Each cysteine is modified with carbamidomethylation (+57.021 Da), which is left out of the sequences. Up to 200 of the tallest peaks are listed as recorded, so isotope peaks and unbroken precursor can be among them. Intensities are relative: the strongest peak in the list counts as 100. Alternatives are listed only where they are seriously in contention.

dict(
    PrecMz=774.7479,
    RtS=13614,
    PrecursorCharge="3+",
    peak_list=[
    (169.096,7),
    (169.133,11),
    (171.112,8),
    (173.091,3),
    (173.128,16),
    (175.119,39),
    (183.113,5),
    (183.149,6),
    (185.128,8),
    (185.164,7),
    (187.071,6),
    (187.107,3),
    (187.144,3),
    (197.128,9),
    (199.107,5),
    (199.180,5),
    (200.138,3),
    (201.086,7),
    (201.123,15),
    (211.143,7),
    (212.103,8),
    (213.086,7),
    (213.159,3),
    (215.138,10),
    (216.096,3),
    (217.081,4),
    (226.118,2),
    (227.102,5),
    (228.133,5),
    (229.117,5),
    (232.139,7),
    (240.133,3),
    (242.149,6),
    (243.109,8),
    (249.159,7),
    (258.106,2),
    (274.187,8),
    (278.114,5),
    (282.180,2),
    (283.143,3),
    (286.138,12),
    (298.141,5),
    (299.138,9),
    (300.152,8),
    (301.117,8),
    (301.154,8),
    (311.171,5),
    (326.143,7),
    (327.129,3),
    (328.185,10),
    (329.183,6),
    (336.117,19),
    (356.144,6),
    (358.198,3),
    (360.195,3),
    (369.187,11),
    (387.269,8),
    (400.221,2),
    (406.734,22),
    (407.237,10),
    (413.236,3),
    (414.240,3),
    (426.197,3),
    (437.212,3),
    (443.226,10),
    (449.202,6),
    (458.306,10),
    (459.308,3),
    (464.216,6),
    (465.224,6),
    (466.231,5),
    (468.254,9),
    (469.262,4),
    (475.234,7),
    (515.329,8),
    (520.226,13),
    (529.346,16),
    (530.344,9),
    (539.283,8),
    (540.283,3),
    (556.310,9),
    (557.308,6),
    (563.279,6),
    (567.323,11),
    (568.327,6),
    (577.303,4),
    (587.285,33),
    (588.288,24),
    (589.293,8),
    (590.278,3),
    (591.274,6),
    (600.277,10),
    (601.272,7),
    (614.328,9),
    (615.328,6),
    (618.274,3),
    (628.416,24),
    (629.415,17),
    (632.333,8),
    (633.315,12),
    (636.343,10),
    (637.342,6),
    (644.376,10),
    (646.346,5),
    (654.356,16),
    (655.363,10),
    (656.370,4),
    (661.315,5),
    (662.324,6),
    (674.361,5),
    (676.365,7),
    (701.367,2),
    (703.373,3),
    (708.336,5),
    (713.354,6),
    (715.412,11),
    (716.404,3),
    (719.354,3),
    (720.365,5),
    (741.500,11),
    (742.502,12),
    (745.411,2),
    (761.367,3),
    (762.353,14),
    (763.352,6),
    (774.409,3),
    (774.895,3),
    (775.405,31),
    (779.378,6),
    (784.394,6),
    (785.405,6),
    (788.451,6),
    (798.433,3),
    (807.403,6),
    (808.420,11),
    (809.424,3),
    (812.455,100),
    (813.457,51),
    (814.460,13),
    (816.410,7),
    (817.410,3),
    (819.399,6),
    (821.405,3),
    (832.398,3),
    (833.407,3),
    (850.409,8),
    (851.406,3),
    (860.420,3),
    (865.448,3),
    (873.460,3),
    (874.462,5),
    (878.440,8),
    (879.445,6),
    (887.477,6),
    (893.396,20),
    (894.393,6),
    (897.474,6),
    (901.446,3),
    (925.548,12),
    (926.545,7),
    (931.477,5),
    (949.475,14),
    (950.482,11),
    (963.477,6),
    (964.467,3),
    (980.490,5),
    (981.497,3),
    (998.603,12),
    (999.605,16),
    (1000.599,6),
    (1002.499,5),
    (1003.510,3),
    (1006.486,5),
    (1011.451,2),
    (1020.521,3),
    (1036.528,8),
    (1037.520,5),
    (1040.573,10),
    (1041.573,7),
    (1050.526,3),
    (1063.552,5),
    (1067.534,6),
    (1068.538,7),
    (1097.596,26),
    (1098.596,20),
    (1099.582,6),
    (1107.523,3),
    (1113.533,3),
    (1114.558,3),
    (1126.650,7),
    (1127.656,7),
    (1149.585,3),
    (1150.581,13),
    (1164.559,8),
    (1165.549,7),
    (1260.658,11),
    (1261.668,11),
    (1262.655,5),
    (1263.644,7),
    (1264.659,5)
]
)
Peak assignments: b2 = 171.11; y1 = 175.12; y2 = 274.19; int(LPA) = 282.18; int(GDL) = 286.14; int(PAE) = 298.14; int(YGD) = 336.12; y3 = 387.27; b4 = 400.22; y7++ = 406.73; y7++ isotope = 407.24; int(PAEQ) = 426.20; int(LYGD) = 449.20; int(ATQY) = 464.22; y4 = 515.33; int(PAEQL) = 539.28; int(PAEQL) isotope = 540.28; b5 = 563.28; y5 = 644.38; b6 = 676.37; y6 = 715.41; b7 = 807.40; y7 = 812.46; y7 isotope = 813.46; y7 2nd isotope = 814.46; b8-H2O = 860.42; b8 = 878.44; b8 isotope = 879.45; y8 = 925.55; y8 isotope = 926.55; b9-H2O = 931.48; b9 = 949.48; b9 isotope = 950.48; y9 = 1040.57; y9 isotope = 1041.57; y19-H2O++ = 1067.53; y10 = 1097.60; y10 isotope = 1098.60; y11 = 1260.66; y11 isotope = 1261.67
Suggested sequence: VATQYLMAALYGDLPAEQLVR (confidence 90%)
Mods: none | Monoisotopic mass: 2321.2090 Da | Precursor mass error: +5.6 ppm | Matched intensity: 33% | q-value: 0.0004 | Precursor neutral mass: 2321.222 Da

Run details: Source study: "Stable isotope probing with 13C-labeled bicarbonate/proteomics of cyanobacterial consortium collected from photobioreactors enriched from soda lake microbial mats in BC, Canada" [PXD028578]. Recorded for this sample: organism: cyanobacterial consortium (Candidatus Phormidium alkaliphilum with heterotrophic bacteria); material: cell pellet; treatment: 13C-bicarbonate (2% 13C); setting: stirred photobioreactor, 16:8 h light:dark. Cleavage enzyme: trypsin. Peptides were fragmented with HCD and the spectra were recorded on Q Exactive.